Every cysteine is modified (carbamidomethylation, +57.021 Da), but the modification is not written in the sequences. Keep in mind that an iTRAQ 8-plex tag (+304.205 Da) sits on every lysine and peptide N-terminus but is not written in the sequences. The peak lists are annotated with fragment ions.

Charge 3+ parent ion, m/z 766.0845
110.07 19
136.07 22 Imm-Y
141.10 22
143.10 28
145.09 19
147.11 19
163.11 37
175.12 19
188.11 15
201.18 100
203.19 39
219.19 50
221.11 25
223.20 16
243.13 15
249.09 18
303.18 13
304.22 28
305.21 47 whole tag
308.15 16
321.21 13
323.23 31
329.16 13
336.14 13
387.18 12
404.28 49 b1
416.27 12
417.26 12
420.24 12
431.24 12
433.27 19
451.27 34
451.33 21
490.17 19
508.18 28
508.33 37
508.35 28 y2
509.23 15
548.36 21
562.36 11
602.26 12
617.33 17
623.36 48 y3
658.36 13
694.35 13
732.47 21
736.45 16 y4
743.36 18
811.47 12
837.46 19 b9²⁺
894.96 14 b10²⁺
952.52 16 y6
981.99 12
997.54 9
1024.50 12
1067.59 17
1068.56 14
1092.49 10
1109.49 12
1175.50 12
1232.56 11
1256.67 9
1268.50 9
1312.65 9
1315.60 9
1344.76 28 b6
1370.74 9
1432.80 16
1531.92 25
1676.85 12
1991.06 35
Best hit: VKETYDSELN(+0.98)GK
Estimated confidence: very low, 30%
Measured neutral mass: 2295.232 Da

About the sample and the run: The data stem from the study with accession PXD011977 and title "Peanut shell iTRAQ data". The specimen is from Arachis hypogaea. The sample: run type: fraction series; material: shell; extract: high-pH reversed-phase peptide fraction; itraq channels: mixed treatment conditions. Enzyme: trypsin. Spectra were acquired on TripleTOF 5600.